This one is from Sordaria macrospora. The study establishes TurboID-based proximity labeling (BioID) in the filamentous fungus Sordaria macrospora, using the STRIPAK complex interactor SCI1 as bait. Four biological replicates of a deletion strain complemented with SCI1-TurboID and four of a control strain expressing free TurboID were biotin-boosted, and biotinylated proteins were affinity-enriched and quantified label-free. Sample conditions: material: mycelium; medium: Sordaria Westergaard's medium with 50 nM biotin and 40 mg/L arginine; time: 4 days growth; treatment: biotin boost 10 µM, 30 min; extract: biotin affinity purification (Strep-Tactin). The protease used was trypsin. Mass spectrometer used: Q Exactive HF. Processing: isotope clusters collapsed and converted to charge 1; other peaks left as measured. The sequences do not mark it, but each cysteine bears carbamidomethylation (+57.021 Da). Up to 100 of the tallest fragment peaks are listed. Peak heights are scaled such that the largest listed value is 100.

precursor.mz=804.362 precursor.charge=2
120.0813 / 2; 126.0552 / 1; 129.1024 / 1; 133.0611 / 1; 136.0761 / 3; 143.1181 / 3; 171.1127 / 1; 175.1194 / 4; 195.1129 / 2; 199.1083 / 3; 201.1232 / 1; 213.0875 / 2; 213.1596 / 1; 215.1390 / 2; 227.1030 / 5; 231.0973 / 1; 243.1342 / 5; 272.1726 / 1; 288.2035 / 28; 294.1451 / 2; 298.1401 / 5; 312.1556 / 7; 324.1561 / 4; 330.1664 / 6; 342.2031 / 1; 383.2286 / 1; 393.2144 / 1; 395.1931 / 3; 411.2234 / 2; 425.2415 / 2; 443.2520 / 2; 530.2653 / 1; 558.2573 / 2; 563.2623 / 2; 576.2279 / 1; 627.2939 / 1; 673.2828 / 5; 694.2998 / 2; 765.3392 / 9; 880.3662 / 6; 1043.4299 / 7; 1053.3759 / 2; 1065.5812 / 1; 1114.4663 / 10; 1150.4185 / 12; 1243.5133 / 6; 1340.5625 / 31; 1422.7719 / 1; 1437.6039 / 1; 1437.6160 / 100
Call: AVPPEAYDAMCDLR
Confidence: 0.99
Mods: only the fixed ones | Chemical formula: C68H106N18O23S2 | Calculated mass: 1606.7120 Da | Cleavages seen: 11 of 13 | Protein match: Hydroxymethylglutaryl-CoA synthase (SMACR_06340, A0A8S8ZYV6) | Order taken from the database: A1-V2, C11-D12
Peak assignments:
| m/z | ion |
|---|---|
| 136.0761 | imm Y |
| 143.1181 | a2 |
| 171.1127 | b2 |
| 175.1194 | y1 |
| 195.1129 | int. PP |
| 199.1083 | int. PE-CO |
| 227.1030 | int. PE |
| 288.2035 | y2 |
| 298.1401 | int. PEA |
| 324.1561 | int. PPE |
| 395.1931 | int. PPEA |
| 558.2573 | int. PPEAY |
| 563.2623 | y4 |
| 576.2279 | int. PEAYD |
| 673.2828 | int. PPEAYD |
| 694.2998 | y5 |
| 765.3392 | y6 |
| 880.3662 | y7 |
| 1043.4299 | y8 |
| 1114.4663 | y9 |
| 1243.5133 | y10 |
| 1340.5625 | y11 |
| 1437.6160 | y12 |